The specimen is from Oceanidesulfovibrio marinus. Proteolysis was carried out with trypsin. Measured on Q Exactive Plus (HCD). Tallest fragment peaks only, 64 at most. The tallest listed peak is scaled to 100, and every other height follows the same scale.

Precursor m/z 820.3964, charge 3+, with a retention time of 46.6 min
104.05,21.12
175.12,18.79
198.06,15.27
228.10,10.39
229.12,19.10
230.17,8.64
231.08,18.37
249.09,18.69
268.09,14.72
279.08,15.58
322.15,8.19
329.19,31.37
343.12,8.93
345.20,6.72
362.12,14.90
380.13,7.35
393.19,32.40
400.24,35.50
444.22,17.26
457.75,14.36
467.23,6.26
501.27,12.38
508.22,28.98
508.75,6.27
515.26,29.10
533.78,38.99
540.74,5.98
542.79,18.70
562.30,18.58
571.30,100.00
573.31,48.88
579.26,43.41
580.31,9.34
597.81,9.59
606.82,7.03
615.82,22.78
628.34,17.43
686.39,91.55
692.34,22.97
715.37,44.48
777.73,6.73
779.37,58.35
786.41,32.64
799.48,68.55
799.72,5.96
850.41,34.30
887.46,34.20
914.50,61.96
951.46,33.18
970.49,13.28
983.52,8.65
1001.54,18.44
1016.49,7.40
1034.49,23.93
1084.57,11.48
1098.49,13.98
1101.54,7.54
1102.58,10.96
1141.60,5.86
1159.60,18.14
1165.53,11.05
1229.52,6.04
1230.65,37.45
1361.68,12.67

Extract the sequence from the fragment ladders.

The 3+ precursor ion, m/z 820.3964, has neutral mass 2458.167 Da.

From the C-terminus, the y series, with water plus one proton (19.018) as its origin:
y1 175.12: +156.10 = R
y2 322.15: +147.03 = M(+15.99)
y3 393.19: +71.04 = A
y4 508.22: +115.03 = D
y5 579.26: +71.04 = A
y6 692.34: +113.08 = L/I
y7 779.37: +87.03 = S
y8 850.41: +71.04 = A
y9 951.46: +101.05 = T
y10 1098.49: +147.03 = M(+15.99)
Difference between MH+ and the last y ion: 1360.68 = a stretch that the mass alone does not identify

b series, reading in from the N-terminus, initial value a proton (1.007):
b1 345.20: +344.19 = D with the terminal +229.16
b3 573.31: +228.11 = tentatively D + L/I, or E + V, or M + P, order unknown
b4 686.39: +113.08 = L/I
b5 799.48: +113.09 = L/I
b6 914.50: +115.02 = D
b7 1001.54: +87.04 = S
b8 1102.58: +101.04 = T
b9 1159.60: +57.02 = G
b10 1230.65: +71.05 = A
b11 1361.68: +131.03 = M

So far the sequence reads (tmt)-D[228.11 Da]LLDSTGAMM(ox)TASLADAM(ox)R, with masses in place of the unread parts. Any L could be I.

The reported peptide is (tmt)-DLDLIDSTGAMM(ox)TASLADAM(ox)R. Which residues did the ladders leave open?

228.11: LD, 228.111 by calculation
Its calculated mass is 2458.159 Da, and the precursor gives 2458.167.

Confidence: 98%
Fragment matches:
ion	m/z
imm. M	104.05
y1	175.12
LD internal	229.12
whole tag	230.17
M(ox)T-H2O internal	231.08
M(ox)T internal	249.09
MM(ox) internal	279.08
y2	322.15
y3-CH4SO	329.19
b1	345.20
MM(ox)T-H2O internal	362.12
MM(ox)T internal	380.13
y3	393.19
y4-CH4SO	444.22
y9-H2O^2	467.23
y4	508.22
y5-CH4SO	515.26
y10-H2O^2	540.74
b3	573.31
y5	579.26
y6-CH4SO	628.34
b4	686.39
y6	692.34
y7-CH4SO	715.37
y7	779.37
y8-CH4SO	786.41
b5	799.48
y8	850.41
y9-CH4SO	887.46
b6	914.50
y9	951.46
b7-H2O	983.52
b7	1001.54
y10-CH4SO	1034.49
b8-H2O	1084.57
y10	1098.49
b8	1102.58
b9-H2O	1141.60
b9	1159.60
y11-CH4SO	1165.53
b10	1230.65
b11	1361.68